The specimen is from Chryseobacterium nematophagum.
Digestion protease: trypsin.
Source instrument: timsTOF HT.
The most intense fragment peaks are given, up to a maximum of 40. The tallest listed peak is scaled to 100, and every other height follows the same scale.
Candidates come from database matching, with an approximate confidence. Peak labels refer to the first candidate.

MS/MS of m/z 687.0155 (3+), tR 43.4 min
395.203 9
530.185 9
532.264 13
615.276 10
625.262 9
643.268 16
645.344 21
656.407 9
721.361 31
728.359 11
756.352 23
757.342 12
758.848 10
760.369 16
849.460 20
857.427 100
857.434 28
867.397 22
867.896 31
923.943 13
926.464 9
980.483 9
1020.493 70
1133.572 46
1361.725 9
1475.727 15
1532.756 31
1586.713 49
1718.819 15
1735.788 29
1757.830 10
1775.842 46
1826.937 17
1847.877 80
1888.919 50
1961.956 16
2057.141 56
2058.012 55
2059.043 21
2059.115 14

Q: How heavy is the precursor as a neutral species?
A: 2058.025 Da, found by subtracting 1.00728 from the m/z and multiplying the difference by 3.

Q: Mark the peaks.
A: 395.203 (y3 +YGR) | 532.264 (y4 +H) | 645.344 (y5 +L) | 760.369 (y6 +D) | 857.427 (y7 +P) | 1020.493 (y8 +Y) | 1133.572 (y9 +I) | 1475.727 (y13) | 1532.756 (y14 +G) | 1718.819 (y16 +GE) | 1775.842 (y17 +G) | 1888.919 (y18 +I) | 756.352 (b9) | 926.464 (b11 +GI) | 1757.830 (y17-H2O) | 728.359 (a9)

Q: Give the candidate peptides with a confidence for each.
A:
#1 AVIGGEGN(deam)GGIIYPDLHYGR (confidence 0.90)

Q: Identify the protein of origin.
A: Phosphoglucosamine mutase (glmM, A0A3M7TDI4), residues 327 to 346.

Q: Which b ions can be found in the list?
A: b9 and b11.

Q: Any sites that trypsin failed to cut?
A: No site was missed.